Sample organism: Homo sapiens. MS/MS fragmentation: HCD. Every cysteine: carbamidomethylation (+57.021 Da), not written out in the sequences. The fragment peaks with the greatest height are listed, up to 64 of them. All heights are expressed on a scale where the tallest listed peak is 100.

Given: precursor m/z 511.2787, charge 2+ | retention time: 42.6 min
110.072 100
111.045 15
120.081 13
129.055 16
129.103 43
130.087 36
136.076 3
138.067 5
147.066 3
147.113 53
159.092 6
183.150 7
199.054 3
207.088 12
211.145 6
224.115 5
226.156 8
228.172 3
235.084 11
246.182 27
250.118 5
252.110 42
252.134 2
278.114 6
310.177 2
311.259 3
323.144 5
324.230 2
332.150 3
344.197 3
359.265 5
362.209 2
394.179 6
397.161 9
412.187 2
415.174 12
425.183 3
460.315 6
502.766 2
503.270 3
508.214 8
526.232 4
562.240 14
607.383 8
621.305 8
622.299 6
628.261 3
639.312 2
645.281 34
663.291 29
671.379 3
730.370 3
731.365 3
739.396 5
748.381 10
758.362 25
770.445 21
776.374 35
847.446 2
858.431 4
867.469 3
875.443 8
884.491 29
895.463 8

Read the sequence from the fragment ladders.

A neutral mass of 1020.543 Da follows from the precursor at m/z 511.2787 with charge 2+.

The y-ion series, read from the C-terminus, with a start of 19.018 (water plus a proton):
y1 147.113: +128.095 = K
y2 246.182: +99.069 = V
y3 359.265: +113.083 = L/I
y4 460.315: +101.050 = T
y5 607.383: +147.068 = F
y6 770.445: +163.062 = Y
y7 884.491: +114.046 = N
From the final y ion to the whole peptide (MH+): 137.06 = H

In the b series, reading runs from the N-terminus and begins at a proton (1.007):
b2 252.110: +251.103 = tentatively H + N, order unknown
b3 415.174: +163.064 = Y
b4 562.240: +147.066 = F
b5 663.291: +101.051 = T
b6 776.374: +113.083 = L/I
b7 875.443: +99.069 = V
Delta mass, final b ion to full peptide (MH+ minus water): 128.10 = K

The match is HNYFTLVK (calculated mass 1020.539 Da). The steps do not tell L from I, so the letters chosen there are not shown by the ladders.

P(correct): 99%
Peak assignments: 110.072 [immonium H], 120.081 [immonium F], 129.103 [y1-18], 130.087 [y1-17], 136.076 [immonium Y], 147.113 [y1], 224.115 [a2], 228.172 [y2-18], 235.084 [b2-17], 246.182 [y2], 250.118 [int NY-28], 252.110 [b2], 278.114 [int NY], 323.144 [b5-18(2+)], 332.150 [b5(2+)], 344.197 [int FTL-18], 359.265 [y3], 362.209 [int FTL], 394.179 [int YFT-18], 397.161 [b3-18], 412.187 [int YFT], 415.174 [b3], 425.183 [int NYF], 460.315 [y4], 502.766 [precursor-17(2+)], 503.270 [precursor-17(2+) 13C], 526.232 [int NYFT], 562.240 [b4], 607.383 [y5], 645.281 [b5-18], 663.291 [b5], 748.381 [a6], 758.362 [b6-18], 770.445 [y6], 776.374 [b6], 847.446 [a7], 867.469 [y7-17], 875.443 [b7], 884.491 [y7]